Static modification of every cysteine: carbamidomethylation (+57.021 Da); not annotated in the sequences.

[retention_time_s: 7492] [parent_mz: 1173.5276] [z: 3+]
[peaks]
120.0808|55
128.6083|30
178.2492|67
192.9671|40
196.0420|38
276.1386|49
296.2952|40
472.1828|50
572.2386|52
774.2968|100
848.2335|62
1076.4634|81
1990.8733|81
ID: FQPSNSSDYTIFVAEVASTCNEALLSDYM(+15.99)DK
Conf.: 60%
Assigned peaks:
- 120.0808: imm. F
- 276.1386: b2
- 572.2386: y4
- 774.2968: y6

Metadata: The biological material was derived from Staphylococcus aureus. The proteins were cleaved with trypsin. These spectra were measured on Orbitrap Fusion Lumos.